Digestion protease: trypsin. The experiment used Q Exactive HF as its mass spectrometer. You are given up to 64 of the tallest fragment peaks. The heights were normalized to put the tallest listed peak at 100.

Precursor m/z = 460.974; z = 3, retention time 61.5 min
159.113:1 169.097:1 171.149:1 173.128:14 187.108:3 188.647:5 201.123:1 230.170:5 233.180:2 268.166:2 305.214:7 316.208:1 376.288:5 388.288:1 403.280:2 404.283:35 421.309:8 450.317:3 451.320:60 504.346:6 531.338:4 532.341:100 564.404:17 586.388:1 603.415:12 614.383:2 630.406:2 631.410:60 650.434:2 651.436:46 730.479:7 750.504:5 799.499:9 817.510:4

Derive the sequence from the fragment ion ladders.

The neutral mass calculated from the precursor m/z 460.974 and charge 3+ is 1379.900 Da.

Reading the y ions from the C-terminus, with water plus a proton (19.018) as the start:
y1 451.320: +432.302 = K(+304.21)
y2 564.404: +113.084 = L/I
y3 651.436: +87.032 = S
y4 750.504: +99.068 = V
Taking the last y ion from MH+ leaves 630.40 = a gap that this step does not resolve

b series read N-terminus first; origin at a proton (1.007):
b1 404.283: +403.276 = V with the terminal +304.21
b2 532.341: +128.058 = Q
b3 631.410: +99.069 = V
b4 730.479: +99.069 = V
b5 817.510: +87.031 = S
Remainder from the last b ion to MH+ minus water: 545.39 = perhaps K(+304.21) + L/I (order unknown)

Answer: the peptide is [TMTpro]-VQVVSIK[TMTpro], with calculated mass 1379.900 Da. Caveat: nothing in these steps tells L from I.

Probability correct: 99%
Fragment matches: y1 451.32, y2 564.40, y3 651.44, y4 750.50, b1 404.28, b2 532.34, b3 631.41, b4 730.48, b5 817.51, b3-NH3 614.38, b5-H2O 799.50, a1 376.29, a2 504.35, a3 603.42, internal VS-CO 159.11, internal VS-H2O 169.10, internal SI-CO 173.13, internal VS 187.11, internal SI 201.12, cleaved tag 305.21